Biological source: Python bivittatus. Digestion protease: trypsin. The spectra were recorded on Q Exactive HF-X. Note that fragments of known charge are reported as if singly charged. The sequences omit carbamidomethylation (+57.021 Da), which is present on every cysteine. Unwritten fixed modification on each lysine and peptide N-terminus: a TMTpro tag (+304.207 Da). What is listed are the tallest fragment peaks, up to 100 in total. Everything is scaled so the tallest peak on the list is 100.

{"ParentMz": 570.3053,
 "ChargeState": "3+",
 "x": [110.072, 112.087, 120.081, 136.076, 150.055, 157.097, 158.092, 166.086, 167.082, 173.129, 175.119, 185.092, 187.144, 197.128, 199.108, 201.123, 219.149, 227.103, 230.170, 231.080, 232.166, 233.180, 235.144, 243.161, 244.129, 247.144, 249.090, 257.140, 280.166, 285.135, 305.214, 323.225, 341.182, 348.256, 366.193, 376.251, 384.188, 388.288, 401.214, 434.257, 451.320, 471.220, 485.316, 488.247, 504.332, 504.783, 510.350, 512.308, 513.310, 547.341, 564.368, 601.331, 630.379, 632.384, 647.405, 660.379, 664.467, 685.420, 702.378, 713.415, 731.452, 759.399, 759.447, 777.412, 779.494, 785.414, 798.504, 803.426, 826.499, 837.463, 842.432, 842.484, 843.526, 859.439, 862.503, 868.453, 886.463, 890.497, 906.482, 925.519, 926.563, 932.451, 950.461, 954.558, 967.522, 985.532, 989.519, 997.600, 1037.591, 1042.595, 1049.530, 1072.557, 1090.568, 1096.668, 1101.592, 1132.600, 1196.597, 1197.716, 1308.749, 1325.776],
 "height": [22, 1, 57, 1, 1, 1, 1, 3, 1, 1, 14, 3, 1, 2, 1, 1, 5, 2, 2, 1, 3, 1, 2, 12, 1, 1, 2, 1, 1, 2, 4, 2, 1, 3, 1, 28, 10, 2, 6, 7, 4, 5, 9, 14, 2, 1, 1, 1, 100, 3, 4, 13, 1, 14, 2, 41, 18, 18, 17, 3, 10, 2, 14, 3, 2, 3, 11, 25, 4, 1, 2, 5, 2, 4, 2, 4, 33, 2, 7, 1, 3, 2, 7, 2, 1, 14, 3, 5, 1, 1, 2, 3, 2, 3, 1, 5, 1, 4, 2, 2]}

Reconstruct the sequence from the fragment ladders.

For the precursor at m/z 570.3053 in charge state 3+, the neutral mass is 1707.894 Da.

From the C-terminus, the y series, with water plus one proton (19.018) as its origin:
y1 175.119: +156.101 = R
y3 401.214: +226.095 = maybe E + P; order not shown
y4 488.247: +87.033 = S
y5 601.331: +113.084 = L/I
y6 702.378: +101.047 = T
y7 803.426: +101.048 = T
y8 950.461: +147.035 = M(+15.99)
y9 1049.530: +99.069 = V
y10 1196.597: +147.067 = F
Whole peptide (MH+) minus the last y ion: 512.30 = maybe A + H, after taking off the terminal +304.21; order not shown

b ladder as read from the N-terminus, with a proton (1.007) as the base:
b1 376.251: +375.244 = A with the terminal +304.21
b2 513.310: +137.059 = H
b3 660.379: +147.069 = F
b4 759.447: +99.068 = V
b5 906.482: +147.035 = M(+15.99)

Putting the steps together: AHFVM[Oxidation]TTLS(226.095 Da)R. This is not a full sequence. Mass does not tell L from I, so L stands for either.

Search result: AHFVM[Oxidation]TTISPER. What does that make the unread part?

The gap of 226.095 is PE, calculated 226.095.
Its calculated mass is 1707.894 Da, and the precursor gives 1707.894.

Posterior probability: 0.99
Explained peaks: 513.310 = b2, 120.081 = F immonium, 660.379 = b3, 886.463 = y8-CH4SO, 376.251 = b1, 803.426 = y7, 110.072 = H immonium, 702.378 = y6, 632.384 = a3, 759.447 = b4, 175.119 = y1, 488.247 = y4, 985.532 = y9-CH4SO, 601.331 = y5, 384.188 = y3-NH3, 731.452 = a4, 485.316 = a2, 906.482 = b5, 950.461 = y8, 401.214 = y3, 471.220 = y4-NH3, 1132.600 = y10-CH4SO, 219.149 = int. FV-CO, 842.484 = b5-CH4SO, 305.214 = intact tag, 348.256 = a1, 785.414 = y7-H2O, 185.092 = int. SP, 989.519 = b6-H2O, 932.451 = y8-H2O, 1049.530 = y9, 227.103 = int. PE, 1090.568 = b7-H2O, 285.135 = int. HF, 249.090 = int. M[Oxidation]T, 257.140 = int. HF-CO, 247.144 = int. FV, 157.097 = int. SP-CO, 201.123 = int. IS, 173.129 = int. IS-CO, 158.092 = y1-NH3, 167.082 = int. SP-H2O, 112.087 = R-NH3 immonium, 199.108 = int. PE-CO, 1196.597 = y10, 231.080 = int. M[Oxidation]T-H2O